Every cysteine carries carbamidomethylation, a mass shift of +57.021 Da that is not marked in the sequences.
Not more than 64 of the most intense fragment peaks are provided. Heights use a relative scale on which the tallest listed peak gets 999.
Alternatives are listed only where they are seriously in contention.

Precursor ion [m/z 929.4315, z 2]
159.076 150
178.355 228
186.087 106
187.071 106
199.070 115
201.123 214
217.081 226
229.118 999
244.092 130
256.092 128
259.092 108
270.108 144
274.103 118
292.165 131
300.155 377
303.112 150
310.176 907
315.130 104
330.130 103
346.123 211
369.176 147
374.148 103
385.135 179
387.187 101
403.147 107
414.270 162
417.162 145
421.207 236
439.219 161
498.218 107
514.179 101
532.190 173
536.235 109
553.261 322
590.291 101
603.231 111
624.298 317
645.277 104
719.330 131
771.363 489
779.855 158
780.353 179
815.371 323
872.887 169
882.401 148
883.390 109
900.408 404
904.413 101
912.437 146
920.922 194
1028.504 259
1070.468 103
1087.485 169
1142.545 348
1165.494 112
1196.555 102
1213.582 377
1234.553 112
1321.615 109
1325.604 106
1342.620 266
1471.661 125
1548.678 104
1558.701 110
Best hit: IDASEEANKEFANEYK
Reliability: confident
Modified residues: none; Formula: C80H120N20O31; Theoretical neutral mass: 1856.8428 Da; Precursor error: +3.0 ppm; Share of listed intensity explained: 84%; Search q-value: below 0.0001; Residues the ladder does not order: Y15-K16
Assigned peaks:
internal AS 159.076
internal AN 186.087
internal DA 187.071
internal SE-H2O 199.070
a2 201.123
internal SE 217.081
b2 229.118
internal NE 244.092
internal DAS-H2O 256.092
internal EE 259.092
internal DAS 274.103
y2-H2O 292.165
b3 300.155
y2 310.176
internal EAN 315.130
internal EEA 330.130
internal SEE 346.123
b4-H2O 369.176
b4 387.187
internal DASE 403.147
internal ASEE 417.162
y3-H2O 421.207
y3 439.219
b5-H2O 498.218
y4-NH3 536.235
y4 553.261
y5 624.298
b6 645.277
y6 771.363
y13++ 779.855
y13++ M+1 780.353
y14++ 815.371
y15++ 872.887
y7-H2O 882.401
y7-NH3 883.390
y7 900.408
parent-NH3++ 920.922
y8 1028.504
b10-NH3 1070.468
b10 1087.485
y9 1142.545
y10-NH3 1196.555
y10 1213.582
b11 1234.553
y11-NH3 1325.604
y11 1342.620
y12 1471.661
b14 1548.678
y13 1558.701

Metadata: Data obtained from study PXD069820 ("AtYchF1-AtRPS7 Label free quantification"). Material from Arabidopsis thaliana was analysed. Experimental condition: material: whole seedlings; time: 11 days old. Proteins were subjected to digestion with trypsin. The instrument in this experiment was Orbitrap Fusion Lumos; ions were fragmented by HCD.